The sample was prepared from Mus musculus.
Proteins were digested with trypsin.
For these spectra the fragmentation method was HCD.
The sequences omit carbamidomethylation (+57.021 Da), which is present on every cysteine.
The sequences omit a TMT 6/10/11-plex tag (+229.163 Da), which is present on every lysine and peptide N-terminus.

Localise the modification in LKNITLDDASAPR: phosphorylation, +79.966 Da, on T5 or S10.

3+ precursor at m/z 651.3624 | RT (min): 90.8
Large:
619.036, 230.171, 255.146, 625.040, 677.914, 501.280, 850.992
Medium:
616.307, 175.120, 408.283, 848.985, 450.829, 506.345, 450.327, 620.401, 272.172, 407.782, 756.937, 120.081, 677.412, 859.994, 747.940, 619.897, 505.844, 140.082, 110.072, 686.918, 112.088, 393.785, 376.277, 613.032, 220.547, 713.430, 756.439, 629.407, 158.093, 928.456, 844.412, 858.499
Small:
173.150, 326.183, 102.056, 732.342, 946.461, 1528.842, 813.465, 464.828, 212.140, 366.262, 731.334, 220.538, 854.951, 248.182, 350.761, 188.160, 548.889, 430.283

Localization to T5 is in line with y5 at 501.280, y6 at 616.307 and y8 at 844.412; localization to S10 is not. T5 is the site: LKNIT(+79.97)LDDASAPR.

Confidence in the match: firm, 99%
Annotated peaks: tag ion (230.17), y2-NH3 (255.15), y5 (501.28), y6 (616.31), y1 (175.12), b7-H3PO4 2+ isotope (620.40), y2 (272.17), b3 2+ (407.78), b8-H3PO4 2+ (677.41), b7-H3PO4 2+ (619.90), b5-H3PO4 2+ (505.84), immonium R-NH3 (112.09), y1-NH3 (158.09), y8 (844.41), y3-NH3 (326.18), y7 (731.33), b2 2+ (350.76)